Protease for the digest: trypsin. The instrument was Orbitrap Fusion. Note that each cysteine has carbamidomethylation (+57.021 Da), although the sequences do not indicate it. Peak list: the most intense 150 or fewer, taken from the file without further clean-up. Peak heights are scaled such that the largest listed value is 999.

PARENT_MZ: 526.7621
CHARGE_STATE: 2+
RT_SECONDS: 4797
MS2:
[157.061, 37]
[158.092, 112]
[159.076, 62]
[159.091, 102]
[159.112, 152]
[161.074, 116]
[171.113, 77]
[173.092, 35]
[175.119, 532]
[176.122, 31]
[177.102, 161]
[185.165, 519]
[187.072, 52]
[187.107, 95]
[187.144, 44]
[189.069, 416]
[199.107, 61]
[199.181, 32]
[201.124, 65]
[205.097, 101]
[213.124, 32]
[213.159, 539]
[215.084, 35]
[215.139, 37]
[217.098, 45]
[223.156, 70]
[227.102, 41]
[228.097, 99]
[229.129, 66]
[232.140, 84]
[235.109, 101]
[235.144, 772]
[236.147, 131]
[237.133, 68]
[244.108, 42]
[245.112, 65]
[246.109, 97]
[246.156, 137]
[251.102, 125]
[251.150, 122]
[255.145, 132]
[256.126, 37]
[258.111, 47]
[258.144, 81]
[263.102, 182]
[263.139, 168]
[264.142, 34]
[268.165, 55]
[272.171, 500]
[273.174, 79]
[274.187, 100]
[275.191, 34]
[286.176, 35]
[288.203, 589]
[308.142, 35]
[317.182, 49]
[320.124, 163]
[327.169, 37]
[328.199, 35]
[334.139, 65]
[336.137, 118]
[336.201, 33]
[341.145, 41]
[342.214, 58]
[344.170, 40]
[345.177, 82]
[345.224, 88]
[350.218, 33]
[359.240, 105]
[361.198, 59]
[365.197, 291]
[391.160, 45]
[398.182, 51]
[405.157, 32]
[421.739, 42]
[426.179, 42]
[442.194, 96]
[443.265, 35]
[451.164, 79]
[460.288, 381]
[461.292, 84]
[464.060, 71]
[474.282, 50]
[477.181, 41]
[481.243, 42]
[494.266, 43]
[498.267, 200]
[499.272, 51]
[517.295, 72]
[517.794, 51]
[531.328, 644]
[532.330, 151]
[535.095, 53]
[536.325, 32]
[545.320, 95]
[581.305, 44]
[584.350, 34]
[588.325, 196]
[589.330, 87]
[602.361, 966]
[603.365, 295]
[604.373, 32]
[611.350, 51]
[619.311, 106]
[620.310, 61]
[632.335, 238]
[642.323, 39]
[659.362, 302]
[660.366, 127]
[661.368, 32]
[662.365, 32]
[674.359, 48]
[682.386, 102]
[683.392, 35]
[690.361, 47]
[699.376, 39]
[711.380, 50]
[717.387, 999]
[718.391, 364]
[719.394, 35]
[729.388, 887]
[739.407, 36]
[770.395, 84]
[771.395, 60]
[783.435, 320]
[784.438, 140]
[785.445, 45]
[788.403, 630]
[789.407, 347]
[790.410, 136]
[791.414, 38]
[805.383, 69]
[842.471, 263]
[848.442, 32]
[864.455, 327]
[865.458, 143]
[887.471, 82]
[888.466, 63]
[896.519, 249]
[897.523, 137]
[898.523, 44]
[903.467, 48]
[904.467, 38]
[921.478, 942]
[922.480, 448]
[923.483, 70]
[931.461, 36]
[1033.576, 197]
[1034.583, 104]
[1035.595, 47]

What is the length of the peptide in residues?
The peptide has 10 residues.

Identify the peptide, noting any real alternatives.
- MGFDAATLAR [confident]

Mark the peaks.
717.387 y7 | 602.361 y6 | 921.478 y9 | 531.328 y5 | 175.119 y1 | 922.480 y9 isotope | 189.069 b2 | 460.288 y4 | 718.391 y7 isotope | 864.455 y8 | 603.365 y6 isotope | 320.124 internal GFD | 532.330 y5 isotope | 865.458 y8 isotope | 246.156 y2 | 336.137 b3 | 161.074 a2 | 158.092 y1-17 | 359.240 y3 | 461.292 y4 isotope | 451.164 b4 | 923.483 y9 2nd isotope | 229.129 y2-17 | 334.139 internal FDA | 342.214 y3-17 | 268.165 internal ATL-18 | 903.467 y9-18 | 391.160 internal GFDA | 699.376 y7-18 | 904.467 y9-18 isotope | 286.176 internal ATL | 308.142 a3 | 443.265 y4-17 | 719.394 y7 2nd isotope | 584.350 y6-18 | 604.373 y6 2nd isotope | 176.122 y1 isotope
Probable second peptide in the scan: VSSAVVHLTALPEPR (3+), giving 187.107 b2 | 272.171 y2 | 345.177 b4 | 498.267 y4 | 611.350 y5 | 682.386 y6 | 783.435 y7 | 896.519 y8 | 1033.576 y9